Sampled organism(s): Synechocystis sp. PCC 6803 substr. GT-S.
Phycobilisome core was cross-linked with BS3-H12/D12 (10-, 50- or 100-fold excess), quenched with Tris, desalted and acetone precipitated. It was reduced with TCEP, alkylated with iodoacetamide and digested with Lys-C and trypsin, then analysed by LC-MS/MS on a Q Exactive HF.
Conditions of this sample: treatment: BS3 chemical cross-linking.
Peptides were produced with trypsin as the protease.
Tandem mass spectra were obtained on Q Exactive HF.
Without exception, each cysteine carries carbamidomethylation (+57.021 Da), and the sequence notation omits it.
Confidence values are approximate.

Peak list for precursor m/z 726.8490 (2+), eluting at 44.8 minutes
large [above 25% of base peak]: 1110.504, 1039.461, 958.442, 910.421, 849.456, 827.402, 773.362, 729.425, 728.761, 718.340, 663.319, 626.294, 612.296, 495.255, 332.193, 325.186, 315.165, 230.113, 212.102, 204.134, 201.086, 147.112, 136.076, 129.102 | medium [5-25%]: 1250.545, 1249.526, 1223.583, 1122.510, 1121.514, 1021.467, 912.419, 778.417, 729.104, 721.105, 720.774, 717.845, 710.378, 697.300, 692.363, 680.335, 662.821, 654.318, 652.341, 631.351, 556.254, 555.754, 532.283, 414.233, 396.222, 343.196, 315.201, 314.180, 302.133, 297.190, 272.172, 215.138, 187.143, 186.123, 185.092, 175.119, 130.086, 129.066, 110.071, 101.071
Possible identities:
* GATLAEHFMYQGK | confident
PTMs: none | Chemical formula: C65H97N17O19S | Mass error: -2.3 ppm | Intensity explained: 75% | Bonds covered: 11 of 12 | Protein: ATP synthase subunit alpha (atpA, P27179) | Protein's organism: Synechocystis sp.
Fragment ions:
- 147.112: y1
- 204.134: y2
- 332.193: y3
- 495.255: y4
- 626.294: y5
- 773.362: y6
- 910.421: y7
- 1039.461: y8
- 1110.504: y9
- 555.754: y9++
- 1223.583: y10
- 612.296: y10++
- 662.821: y11++
- 129.066: b2
- 230.113: b3
- 343.196: b4
- 414.233: b5
- 680.335: b7
- 827.402: b8
- 958.442: b9
- 1121.514: b10
- 129.102: y1-H2O
- 130.086: y1-NH3
- 186.123: y2-H2O
- 314.180: y3-H2O
- 315.165: y3-NH3
- 212.102: b3-H2O
- 325.186: b4-H2O
- 396.222: b5-H2O
- 101.071: a2
- 315.201: a4
- 652.341: a7
- 717.845: parent-H2O++
- 718.340: parent-NH3++
- 187.143: internal TL-CO
- 201.086: internal AE
- 215.138: internal TL
- 110.071: imm H
- 136.076: imm Y
- 556.254: y9++ isotope
- 663.319: y11++ isotope
- 1122.510: b10 isotope